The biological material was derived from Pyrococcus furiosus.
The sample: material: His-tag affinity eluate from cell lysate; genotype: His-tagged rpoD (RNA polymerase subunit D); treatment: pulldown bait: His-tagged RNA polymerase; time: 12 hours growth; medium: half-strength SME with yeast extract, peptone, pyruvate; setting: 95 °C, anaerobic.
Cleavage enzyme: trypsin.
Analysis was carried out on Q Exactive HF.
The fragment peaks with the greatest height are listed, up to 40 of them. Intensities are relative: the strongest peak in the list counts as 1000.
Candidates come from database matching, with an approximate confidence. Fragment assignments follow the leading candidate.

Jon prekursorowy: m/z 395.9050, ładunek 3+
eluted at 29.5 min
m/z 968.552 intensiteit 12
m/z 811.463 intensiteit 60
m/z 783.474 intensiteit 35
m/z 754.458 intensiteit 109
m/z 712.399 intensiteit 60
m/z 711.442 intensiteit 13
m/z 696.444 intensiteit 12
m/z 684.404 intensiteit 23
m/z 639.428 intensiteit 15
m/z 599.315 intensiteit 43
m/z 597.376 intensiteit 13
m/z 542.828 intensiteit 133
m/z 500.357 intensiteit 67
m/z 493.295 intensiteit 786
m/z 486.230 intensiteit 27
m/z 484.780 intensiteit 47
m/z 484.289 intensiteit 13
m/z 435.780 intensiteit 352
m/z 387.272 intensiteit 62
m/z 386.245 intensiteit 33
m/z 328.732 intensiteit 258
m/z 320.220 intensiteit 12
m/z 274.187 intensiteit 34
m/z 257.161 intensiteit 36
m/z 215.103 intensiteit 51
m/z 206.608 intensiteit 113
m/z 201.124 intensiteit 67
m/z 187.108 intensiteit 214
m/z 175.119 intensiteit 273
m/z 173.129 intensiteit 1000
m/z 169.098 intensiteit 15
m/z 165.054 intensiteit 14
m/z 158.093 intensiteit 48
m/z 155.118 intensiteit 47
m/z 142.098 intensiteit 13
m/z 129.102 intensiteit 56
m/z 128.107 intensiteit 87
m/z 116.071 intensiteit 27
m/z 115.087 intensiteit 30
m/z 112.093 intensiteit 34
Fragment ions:
  173.129 a2
  493.295 y8^2
  435.780 y7^2
  175.119 y1
  328.732 y5^2
  187.108 internal VD-28
  542.828 y9^2
  754.458 y6-17
  201.124 b2
  500.357 y4
  387.272 y3
  215.103 internal VD
  158.093 y1-17
  484.780 y8-17^2
  257.161 y2-17
  274.187 y2
  386.245 y6^2
  486.230 internal DVDR
  639.428 y5-17
  484.289 y8-18^2
  320.220 y5-17^2
  968.552 y8-17
Proposed sequence: TVDVDRIIVR (99%)
Modified residues: none | Formula: C51H92N16O16 | Precursor mass error: +4.6 ppm | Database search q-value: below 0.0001 | Precursor neutral mass: 1184.693 Da